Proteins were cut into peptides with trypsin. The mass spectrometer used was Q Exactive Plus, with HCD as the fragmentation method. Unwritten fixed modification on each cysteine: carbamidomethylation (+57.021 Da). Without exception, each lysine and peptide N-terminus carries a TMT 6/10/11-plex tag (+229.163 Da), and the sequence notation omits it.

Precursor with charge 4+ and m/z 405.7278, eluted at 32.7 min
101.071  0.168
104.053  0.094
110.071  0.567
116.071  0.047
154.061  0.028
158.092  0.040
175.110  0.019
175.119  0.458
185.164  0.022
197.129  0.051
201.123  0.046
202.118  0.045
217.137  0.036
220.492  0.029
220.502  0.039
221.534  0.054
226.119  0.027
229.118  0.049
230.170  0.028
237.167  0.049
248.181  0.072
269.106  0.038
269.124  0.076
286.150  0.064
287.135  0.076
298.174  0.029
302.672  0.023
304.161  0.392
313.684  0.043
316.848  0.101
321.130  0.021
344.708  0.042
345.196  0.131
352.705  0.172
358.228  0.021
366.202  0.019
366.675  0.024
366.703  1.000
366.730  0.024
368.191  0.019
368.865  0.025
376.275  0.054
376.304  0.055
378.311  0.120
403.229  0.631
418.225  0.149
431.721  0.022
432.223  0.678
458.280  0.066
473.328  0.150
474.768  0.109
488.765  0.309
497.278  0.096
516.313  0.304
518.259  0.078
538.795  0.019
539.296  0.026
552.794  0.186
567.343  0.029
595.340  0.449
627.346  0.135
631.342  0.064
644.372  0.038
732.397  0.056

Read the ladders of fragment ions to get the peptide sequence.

The precursor ion at m/z 405.7278 carries charge 4+, so its neutral mass is 1618.882 Da.

With water plus a proton (19.018) as the starting point, the y ladder from the C-terminus reads:
y1 175.119: +156.101 = R
y2 304.161: +129.042 = E
y3 403.229: +99.068 = V
y4 516.313: +113.084 = L/I
y5 644.372: +128.059 = Q
From the end of the y ladder to the whole peptide (MH+): 975.52 = residues left unassigned

Start at 1.007 (a proton) and follow the b series from the N-terminus:
b1 345.196: +344.189 = D with the terminal +229.16
b2 458.280: +113.084 = L/I
b3 595.340: +137.060 = H
b4 732.397: +137.057 = H

Joining the ladders at b 732.397 and y 644.372: 244.13 = tentatively F + P, or L/I + M, order unknown

These steps get as far as DLHH[gap 244.13]QLVER, leaving the gaps open. L stands for leucine or isoleucine, which have the same mass.

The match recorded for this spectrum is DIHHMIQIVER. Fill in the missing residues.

244.13 = MI (calculated 244.125)
Its calculated mass is 1618.882 Da, and the precursor gives 1618.882.

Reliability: very high
Peak labels: 101.07 imm Q | 104.05 imm M | 110.07 imm H | 158.09 y1-NH3 | 175.12 y1 | 201.12 internal VE-CO | 202.12 y3(2+) | 229.12 internal VE | 230.17 intact tag | 269.11 internal HM | 286.15 y2-H2O | 287.14 y2-NH3 | 298.17 b3(2+) | 304.16 y2 | 313.68 y5-H2O(2+) | 345.20 b1 | 366.70 b4(2+) | 368.87 b7(3+) | 403.23 y3 | 432.22 b5(2+) | 458.28 b2 | 488.77 b6(2+) | 516.31 y4 | 552.79 b7(2+) | 567.34 a3 | 595.34 b3 | 627.35 y5-NH3 | 644.37 y5 | 732.40 b4